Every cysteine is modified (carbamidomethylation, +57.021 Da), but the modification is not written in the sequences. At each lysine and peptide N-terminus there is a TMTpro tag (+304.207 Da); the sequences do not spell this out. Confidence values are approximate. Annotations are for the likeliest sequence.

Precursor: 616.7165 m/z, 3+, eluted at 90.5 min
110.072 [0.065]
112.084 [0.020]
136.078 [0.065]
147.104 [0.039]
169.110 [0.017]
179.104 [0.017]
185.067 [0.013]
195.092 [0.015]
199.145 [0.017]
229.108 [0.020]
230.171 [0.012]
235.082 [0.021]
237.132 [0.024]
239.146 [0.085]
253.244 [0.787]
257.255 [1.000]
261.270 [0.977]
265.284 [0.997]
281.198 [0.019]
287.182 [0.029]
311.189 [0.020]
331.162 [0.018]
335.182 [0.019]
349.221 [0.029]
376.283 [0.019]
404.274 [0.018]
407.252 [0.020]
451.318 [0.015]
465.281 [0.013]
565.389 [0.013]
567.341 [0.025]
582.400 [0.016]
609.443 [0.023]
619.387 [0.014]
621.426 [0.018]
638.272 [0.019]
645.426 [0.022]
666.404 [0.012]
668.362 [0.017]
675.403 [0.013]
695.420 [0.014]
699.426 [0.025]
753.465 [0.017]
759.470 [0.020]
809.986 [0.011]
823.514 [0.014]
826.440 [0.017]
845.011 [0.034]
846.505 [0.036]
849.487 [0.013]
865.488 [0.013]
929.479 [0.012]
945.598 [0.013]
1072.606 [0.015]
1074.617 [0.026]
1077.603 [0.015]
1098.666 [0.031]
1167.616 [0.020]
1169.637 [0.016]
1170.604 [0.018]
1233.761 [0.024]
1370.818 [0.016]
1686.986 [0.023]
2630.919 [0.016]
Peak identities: {"y1": 451.318, "y3": 621.426, "b7++": 699.426, "y5": 865.488, "b4": 1098.666}
Call: KFVDEGIK (highly likely, 90%)
Theoretical neutral mass: 1847.1338 Da; Error: -3.3 ppm; Share of listed intensity explained: 2%; Bond coverage: 4 of 7; Species: Cricetulus griseus; Stretches of unproven order: K1-V3, G6-I7

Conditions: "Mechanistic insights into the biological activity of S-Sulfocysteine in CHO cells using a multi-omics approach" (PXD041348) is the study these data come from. The biological material was derived from Cricetulus griseus. Sample conditions: run type: fraction series; strain: CHO-K1 GS; material: cells; extract: tryptic peptides, high pH reversed-phase fraction; fraction: fraction 3. The protein sample was treated with trypsin for digestion. Measurements were performed with timsTOF Pro as the instrument.